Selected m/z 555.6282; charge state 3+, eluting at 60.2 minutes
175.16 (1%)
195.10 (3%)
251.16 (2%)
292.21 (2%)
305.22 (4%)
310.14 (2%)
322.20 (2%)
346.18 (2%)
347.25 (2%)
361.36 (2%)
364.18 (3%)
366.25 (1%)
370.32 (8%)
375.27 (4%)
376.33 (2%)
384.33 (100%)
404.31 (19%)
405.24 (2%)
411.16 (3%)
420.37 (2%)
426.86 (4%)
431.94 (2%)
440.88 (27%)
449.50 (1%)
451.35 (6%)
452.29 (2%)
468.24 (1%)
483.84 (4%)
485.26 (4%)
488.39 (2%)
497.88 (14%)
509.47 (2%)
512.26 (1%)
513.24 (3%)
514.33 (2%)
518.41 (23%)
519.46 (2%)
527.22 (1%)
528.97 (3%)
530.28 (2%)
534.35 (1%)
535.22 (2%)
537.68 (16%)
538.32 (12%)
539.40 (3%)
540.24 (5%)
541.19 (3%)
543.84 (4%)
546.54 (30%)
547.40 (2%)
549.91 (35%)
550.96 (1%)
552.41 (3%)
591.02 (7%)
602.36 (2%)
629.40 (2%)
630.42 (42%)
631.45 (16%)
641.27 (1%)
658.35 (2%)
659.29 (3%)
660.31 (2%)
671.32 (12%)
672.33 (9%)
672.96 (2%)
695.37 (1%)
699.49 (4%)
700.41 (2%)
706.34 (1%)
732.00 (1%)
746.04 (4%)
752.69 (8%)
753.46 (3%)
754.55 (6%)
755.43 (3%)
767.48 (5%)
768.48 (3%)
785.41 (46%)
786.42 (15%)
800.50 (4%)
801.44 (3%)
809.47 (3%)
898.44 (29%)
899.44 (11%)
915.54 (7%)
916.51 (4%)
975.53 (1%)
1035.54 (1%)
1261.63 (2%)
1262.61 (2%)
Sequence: [TMTpro]-VPEHLNDAYFR, almost certain
Modified residues: a TMTpro tag on the N-terminus | Elemental formula: C70[13C]7H114N18[15N]2O21 | Theoretical neutral mass: 1663.8643 Da | Precursor error: -0.9 ppm | Matched intensity: 68% | Protein match: Large ribosomal subunit protein eL6 (RpL6, Q9V9W3) | Protein positions: 178-188 | Organism: Drosophila melanogaster | Residues the ladder does not order: P2-E3, D7-A8, Y9-F10
Fragment annotation: 305.22: y2-NH3, 384.33: b4++, 404.31: b1, 405.24: b1 M+1, 440.88: b5++ or y7-H2O++, 485.26: y3, 497.88: b6++, 518.41: y8++, 538.32: y4-H2O, 539.40: y4-H2O M+1, 546.54: b7-H2O++, 549.91: precursor-H2O+++, 591.02: b8++, 630.42: b3, 671.32: y5, 746.04: b10++, 767.48: b4, 768.48: b4 M+1, 785.41: y6, 786.42: y6 M+1, 898.44: y7, 899.44: y7 M+1, 1035.54: y8, 1261.63: y10

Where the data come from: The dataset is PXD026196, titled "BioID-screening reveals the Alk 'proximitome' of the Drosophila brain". The sample was obtained from Drosophila melanogaster. Streptavidin pull-down of biotinylated proteins from larval brains, on-bead LysC/trypsin digestion, TMTpro labelling, high-pH reversed-phase fractionation; nanoLC C18 on Orbitrap Fusion Lumos, data-dependent SPS-MS3 reporter quantitation. The sample: material: larval brain; extract: streptavidin pull-down of biotinylated proteins. Proteolysis: trypsin. MS instrument: Orbitrap Fusion Lumos | fragmentation: CID. Expect fragment mass errors of up to 0.5 m/z.